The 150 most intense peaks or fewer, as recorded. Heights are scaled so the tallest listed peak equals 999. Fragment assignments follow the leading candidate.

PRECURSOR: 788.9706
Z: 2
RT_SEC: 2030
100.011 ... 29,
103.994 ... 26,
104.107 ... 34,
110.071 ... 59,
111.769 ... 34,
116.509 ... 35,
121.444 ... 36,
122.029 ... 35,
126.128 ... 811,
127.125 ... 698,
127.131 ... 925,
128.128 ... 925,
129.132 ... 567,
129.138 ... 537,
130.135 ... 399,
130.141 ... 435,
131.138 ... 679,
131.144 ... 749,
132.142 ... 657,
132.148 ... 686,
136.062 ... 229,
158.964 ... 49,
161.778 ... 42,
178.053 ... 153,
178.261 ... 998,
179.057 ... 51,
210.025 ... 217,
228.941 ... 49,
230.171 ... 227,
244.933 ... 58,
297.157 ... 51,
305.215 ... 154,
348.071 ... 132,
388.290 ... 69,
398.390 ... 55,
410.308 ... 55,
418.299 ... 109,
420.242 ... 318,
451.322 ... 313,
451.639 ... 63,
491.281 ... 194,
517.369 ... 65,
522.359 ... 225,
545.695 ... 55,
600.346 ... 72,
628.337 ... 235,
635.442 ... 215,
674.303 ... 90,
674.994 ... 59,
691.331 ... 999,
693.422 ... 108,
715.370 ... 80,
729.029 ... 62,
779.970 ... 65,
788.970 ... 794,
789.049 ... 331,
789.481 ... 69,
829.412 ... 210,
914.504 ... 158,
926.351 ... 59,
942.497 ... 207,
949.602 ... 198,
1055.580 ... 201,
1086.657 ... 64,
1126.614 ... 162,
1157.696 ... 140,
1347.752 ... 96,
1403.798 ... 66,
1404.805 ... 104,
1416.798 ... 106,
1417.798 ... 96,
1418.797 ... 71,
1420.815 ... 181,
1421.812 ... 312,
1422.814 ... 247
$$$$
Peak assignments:
- 451.322: y1 +K[+304.2071]
- 522.359: y2 +A
- 635.442: y3 +L
- 949.602: y6 +SNL
- 1086.657: y7 +H
- 1157.696: y8 +A
- 420.242: b1 +[+304.2071]-D
- 491.281: b2 +A
- 628.337: b3 +H
- 715.370: b4 +S
- 829.412: b5 +N
- 942.497: b6 +L
- 1055.580: b7 +L
- 1126.614: b8 +A
- 600.346: a3
- 914.504: a6
- 779.970: p-H2O++
- 788.970: p++
- 110.071: imm. H
- 305.215: intact tag
- 126.128: reporter ion
- 127.125: reporter ion
- 127.131: reporter ion
- 128.128: reporter ion
- 129.132: reporter ion
- 129.138: reporter ion
- 130.135: reporter ion
- 130.141: reporter ion
- 131.138: reporter ion
- 131.144: reporter ion
- 132.142: reporter ion
- 132.148: reporter ion
Proposed sequence: [+304.2071]-DAHSNLLAK[+304.2071] - 0.99
Mods: a TMTpro tag on the N-terminus and a TMTpro tag on K9 | Calculated mass: 1575.9230 Da | Mass error: +2.3 ppm | Intensity explained: 67% | Source protein: Protein NipSnap homolog 2 (Nipsnap2, O55126) | Protein positions: 54-62 | Order not fixed by the main ion series: none

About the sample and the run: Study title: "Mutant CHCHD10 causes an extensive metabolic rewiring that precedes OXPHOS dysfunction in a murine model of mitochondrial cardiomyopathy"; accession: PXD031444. The sample is from Mus musculus. The sample: material: heart. Enzymatic digestion was performed using trypsin. The fragmentation method was HCD, and the measurements were made on Orbitrap Fusion Lumos.